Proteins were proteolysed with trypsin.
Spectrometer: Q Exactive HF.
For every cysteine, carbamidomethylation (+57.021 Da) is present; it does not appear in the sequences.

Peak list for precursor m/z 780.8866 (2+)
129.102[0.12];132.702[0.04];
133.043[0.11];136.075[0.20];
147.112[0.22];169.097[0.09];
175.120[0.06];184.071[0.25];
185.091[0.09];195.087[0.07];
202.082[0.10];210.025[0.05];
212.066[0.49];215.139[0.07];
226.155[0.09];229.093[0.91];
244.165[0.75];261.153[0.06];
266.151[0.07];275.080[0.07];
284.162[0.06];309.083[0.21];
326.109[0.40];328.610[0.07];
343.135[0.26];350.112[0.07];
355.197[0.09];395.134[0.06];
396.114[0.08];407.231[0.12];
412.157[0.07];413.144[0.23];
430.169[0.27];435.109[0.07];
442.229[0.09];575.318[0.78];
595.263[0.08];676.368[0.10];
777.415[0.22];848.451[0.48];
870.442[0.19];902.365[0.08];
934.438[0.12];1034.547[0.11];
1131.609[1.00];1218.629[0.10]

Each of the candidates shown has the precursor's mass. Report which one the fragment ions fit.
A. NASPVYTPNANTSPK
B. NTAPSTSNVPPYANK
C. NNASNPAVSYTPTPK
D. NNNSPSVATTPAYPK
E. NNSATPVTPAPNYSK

NNNSPSVATTPAYPK (D). b and y ions matched in the spectrum: 2 for A, 2 for B, 3 for C, 13 for D and 2 for E.

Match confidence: 0.99
Marked peaks:
- y_1 +K, 147.112
- y_2 +P, 244.165
- y_3 +Y, 407.231
- y_5 +PA, 575.318
- y_6 +T, 676.368
- y_7 +T, 777.415
- y_8 +A, 848.451
- y_10 +SV, 1034.547
- y_11 +P, 1131.609
- y_12 +S, 1218.629
- b_2 +NN, 229.093
- b_3 +N, 343.135
- b_4 +S, 430.169
- y_1-H2O, 129.102
- y_2-H2O, 226.155
- b_2-NH3, 212.066
- b_3-NH3, 326.109
- b_4-H2O, 412.157
- b_4-NH3, 413.144
- PA internal, 169.097
- NS-H2O internal, 184.071
- SP internal, 185.091
- NS internal, 202.082
- PSV-H2O internal, 266.151
- PSV internal, 284.162
- PSVA internal, 355.197
- imm. Y, 136.075